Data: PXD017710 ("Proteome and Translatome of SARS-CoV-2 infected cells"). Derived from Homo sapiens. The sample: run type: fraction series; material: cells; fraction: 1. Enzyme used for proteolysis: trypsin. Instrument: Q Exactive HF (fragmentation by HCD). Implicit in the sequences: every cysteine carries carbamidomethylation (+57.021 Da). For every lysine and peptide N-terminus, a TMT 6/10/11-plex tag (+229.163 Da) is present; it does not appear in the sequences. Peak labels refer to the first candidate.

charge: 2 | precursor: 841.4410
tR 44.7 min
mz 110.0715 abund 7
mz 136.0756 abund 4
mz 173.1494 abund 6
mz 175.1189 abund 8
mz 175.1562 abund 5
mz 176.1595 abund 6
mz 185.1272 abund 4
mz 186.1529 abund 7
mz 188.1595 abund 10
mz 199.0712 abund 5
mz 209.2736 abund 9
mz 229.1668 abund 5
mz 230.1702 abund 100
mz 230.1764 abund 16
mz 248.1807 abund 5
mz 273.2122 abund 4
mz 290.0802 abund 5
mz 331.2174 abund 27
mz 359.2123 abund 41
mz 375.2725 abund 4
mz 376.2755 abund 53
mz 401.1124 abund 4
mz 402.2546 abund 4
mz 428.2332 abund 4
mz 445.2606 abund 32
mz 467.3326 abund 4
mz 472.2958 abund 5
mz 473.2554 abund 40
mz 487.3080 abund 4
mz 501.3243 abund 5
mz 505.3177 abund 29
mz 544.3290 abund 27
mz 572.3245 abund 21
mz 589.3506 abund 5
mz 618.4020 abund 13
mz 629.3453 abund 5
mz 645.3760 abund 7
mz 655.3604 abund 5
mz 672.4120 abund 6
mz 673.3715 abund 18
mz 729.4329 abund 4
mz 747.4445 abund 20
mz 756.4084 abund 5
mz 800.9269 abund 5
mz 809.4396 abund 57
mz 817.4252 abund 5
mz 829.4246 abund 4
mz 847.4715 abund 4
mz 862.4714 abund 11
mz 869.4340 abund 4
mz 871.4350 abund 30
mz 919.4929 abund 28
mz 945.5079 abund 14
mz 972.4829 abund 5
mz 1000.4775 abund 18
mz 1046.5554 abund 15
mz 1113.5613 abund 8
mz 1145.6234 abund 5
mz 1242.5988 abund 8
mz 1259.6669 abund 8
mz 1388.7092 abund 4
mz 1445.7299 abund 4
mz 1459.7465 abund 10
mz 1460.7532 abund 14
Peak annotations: 230.1702 whole tag, 809.4396 prec-CH4SO 2+, 376.2755 y1, 359.2123 b1, 473.2554 b2, 445.2606 a2, 871.4350 b6-CH4SO, 505.3177 y2, 331.2174 a1, 544.3290 a3, 572.3245 b3, 747.4445 y4, 1000.4775 b7-CH4SO, 673.3715 b4, 1046.5554 y7-CH4SO, 945.5079 y6-CH4SO, 618.4020 y3, 862.4714 y5, 1259.6669 y9-CH4SO, 1242.5988 b9-CH4SO, 1113.5613 b8-CH4SO, 645.3760 a4, 756.4084 b5-CH4SO, 655.3604 b4-H2O, 1145.6234 y8-CH4SO, 729.4329 y4-H2O, 487.3080 y2-H2O
Likeliest peptide: ENVTM(+15.99)DEIEK - 99%
Modified residues: oxidation on M5
Formula: C65[13C]8H122N14[15N]2O26S
Protein's organism: Homo sapiens
Observed mass: 1680.867 Da
Residues whose order the peaks leave open: none